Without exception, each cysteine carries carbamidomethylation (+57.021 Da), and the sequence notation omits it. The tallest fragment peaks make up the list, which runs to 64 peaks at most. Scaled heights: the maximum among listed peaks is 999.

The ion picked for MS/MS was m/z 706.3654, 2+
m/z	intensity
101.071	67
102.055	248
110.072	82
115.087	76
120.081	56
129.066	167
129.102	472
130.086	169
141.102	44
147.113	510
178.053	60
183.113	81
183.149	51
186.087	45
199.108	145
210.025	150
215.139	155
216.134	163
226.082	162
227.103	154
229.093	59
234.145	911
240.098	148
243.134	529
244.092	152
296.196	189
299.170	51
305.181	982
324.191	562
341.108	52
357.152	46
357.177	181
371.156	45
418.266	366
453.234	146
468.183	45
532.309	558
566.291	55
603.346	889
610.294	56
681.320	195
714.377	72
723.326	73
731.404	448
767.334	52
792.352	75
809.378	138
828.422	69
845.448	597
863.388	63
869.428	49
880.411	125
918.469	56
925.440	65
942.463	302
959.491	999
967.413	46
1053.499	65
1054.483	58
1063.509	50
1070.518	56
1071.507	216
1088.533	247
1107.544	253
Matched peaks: 147.113 [y1] | 234.145 [y2] | 305.181 [y3] | 418.266 [y4] | 532.309 [y5] | 603.346 [y6] | 731.404 [y7] | 845.448 [y8] | 959.491 [y9] | 1088.533 [y10] | 324.191 [b3] | 453.234 [b4] | 681.320 [b6] | 809.378 [b7] | 880.411 [b8] | 1107.544 [b10] | 129.102 [y1-H2O] | 130.086 [y1-NH3] | 216.134 [y2-H2O] | 714.377 [y7-NH3] | 828.422 [y8-NH3] | 942.463 [y9-NH3] | 1070.518 [y10-H2O] | 1071.507 [y10-NH3] | 792.352 [b7-NH3] | 863.388 [b8-NH3] | 183.113 [a2] | 296.196 [a3] | 186.087 [internal-AN] | 215.139 [internal-LE-CO] | 226.082 [internal-EN-H2O] | 229.093 [internal-NN] | 243.134 [internal-LE] | 244.092 [internal-EN] | 299.170 [internal-ANL] | 357.152 [internal-NNQ] | 357.177 [internal-LEN] | 101.071 [imm Q] | 102.055 [imm E]
Proposed sequence: (pyro)-QVLENNQANLASK
Probability correct: 99%
Calculated mass: 1410.7103 Da
Error: +4.2 ppm
Backbone bonds with an ion: 10 of 12
Source protein: Zinc finger E-box-binding homeobox 1 (ZEB1, P37275)
Protein positions: 427-439
Organism: Homo sapiens

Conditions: Species: Homo sapiens. Sample conditions: strain: U2OS; material: cells; method: Q Exactive HF; fraction: F1. enzyme=trypsin. Fragmentation was done with HCD.